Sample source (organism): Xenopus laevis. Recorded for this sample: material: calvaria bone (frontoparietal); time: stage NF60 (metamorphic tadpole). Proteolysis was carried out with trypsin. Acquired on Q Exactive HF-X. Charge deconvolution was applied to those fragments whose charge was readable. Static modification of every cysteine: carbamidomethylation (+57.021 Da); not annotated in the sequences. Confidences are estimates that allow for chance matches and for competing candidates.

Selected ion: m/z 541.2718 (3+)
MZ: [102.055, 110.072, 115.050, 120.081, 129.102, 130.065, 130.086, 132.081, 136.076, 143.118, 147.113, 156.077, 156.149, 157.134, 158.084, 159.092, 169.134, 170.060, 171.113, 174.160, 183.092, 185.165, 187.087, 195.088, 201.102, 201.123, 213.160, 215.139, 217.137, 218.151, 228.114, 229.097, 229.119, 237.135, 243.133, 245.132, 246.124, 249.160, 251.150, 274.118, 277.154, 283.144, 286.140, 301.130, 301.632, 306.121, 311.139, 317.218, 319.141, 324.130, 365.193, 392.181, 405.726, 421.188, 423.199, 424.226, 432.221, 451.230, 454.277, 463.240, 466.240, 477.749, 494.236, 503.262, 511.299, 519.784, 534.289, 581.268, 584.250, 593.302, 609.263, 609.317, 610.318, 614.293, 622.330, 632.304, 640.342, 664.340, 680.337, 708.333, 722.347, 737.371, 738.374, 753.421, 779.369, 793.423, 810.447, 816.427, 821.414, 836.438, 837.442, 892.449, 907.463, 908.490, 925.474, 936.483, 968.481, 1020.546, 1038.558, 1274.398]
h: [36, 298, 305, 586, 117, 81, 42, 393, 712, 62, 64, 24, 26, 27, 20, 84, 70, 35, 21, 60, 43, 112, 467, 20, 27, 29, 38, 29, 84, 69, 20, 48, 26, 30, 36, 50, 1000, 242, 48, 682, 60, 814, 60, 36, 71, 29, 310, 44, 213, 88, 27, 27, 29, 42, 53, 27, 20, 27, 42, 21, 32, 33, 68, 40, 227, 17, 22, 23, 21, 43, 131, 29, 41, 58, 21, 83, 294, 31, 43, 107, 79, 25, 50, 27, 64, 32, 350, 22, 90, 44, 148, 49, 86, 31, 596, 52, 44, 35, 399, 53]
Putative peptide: SWFYLDGIEGHVAK, probability 99%
Modified residues: none
Formula: C77H108N18O21
Backbone bonds with an ion: 12 of 13
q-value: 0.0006
Source protein: Alpha-2-antiplasmin isoform X1 (serpinf2.L, A0A1L8HD88)
Protein positions: 409-422
Taxon: Xenopus laevis
Precursor neutral mass: 1620.794 Da
Order not shown by the fragments: S1-W2
What each peak is:
- a2+, 246.124
- int. FY-CO, 283.144
- immonium Y, 136.076
- b2+, 274.118
- y9+, 925.474
- immonium F, 120.081
- y10+, 1038.558
- y8+, 810.447
- int. FY, 311.139
- immonium H, 110.072
- y6+, 640.342
- int. YL-CO, 249.160
- y5+, 511.299
- y1-H2O+, 129.102
- int. EGH, 324.130
- y9-H2O+, 907.463
- immonium W, 159.092
- y2+, 218.151
- y1+, 147.113
- int. GI-CO, 143.118
- int. LDG, 286.140
- int. YL, 277.154
- int. EGHV, 423.199
- y3+, 317.218
- b3+, 421.188
- y4+, 454.277
- y1-NH3+, 130.086
- int. IE, 243.133
- immonium E, 102.055
- y10-H2O+, 1020.546
- y8-NH3+, 793.423
- int. HV, 237.135
- int. EGH-H2O, 306.121
- y2-NH3+, 201.123
- int. IE-CO, 215.139
- y8++, 405.726
- int. FYL, 424.226
- int. GHVA, 365.193
- int. YLD, 392.181
- y7+, 753.421
- int. LD, 229.119
- y6-H2O+, 622.330
- y9++, 463.240
- int. GI, 171.113
- b4+, 584.250
- int. GH, 195.088
- y10++, 519.784